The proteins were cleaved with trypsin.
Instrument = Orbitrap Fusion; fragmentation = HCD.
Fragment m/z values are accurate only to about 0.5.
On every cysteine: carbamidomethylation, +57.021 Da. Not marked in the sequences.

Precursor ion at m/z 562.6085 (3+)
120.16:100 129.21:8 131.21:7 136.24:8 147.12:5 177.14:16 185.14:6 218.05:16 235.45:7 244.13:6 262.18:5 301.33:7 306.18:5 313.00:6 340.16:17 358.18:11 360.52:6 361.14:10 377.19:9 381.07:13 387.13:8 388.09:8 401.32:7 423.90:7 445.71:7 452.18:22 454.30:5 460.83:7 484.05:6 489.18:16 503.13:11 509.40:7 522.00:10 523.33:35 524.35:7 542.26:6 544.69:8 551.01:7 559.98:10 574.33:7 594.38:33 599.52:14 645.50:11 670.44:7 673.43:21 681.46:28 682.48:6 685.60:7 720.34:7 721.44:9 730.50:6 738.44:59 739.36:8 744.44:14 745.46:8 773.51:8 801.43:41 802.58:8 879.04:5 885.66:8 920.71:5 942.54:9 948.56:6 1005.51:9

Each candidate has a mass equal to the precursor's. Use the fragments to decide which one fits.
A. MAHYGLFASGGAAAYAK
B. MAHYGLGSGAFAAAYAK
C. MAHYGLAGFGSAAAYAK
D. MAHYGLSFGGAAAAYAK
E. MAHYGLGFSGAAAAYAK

Choose C, MAHYGLAGFGSAAAYAK. Count the b and y ions that match: 11 for A, 12 for B, 20 for C, 12 for D and 12 for E.

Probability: 0.99
Matched peaks: 147.12 y1 | 452.18 y4 | 523.33 y5 | 262.18 y5++ | 594.38 y6 | 681.46 y7 | 738.44 y8 | 942.54 y10 | 340.16 b3 | 673.43 b6 | 744.44 b7 | 801.43 b8 | 401.32 b8++ | 948.56 b9 | 1005.51 b10 | 129.21 y1-H2O | 721.44 y8-NH3 | 185.14 b2-H2O | 542.26 b5-H2O | 503.13 b4 or b10++ | 120.16 F immonium | 136.24 Y immonium | 524.35 y5 isotope | 682.48 y7 isotope | 739.36 y8 isotope | 745.46 b7 isotope | 802.58 b8 isotope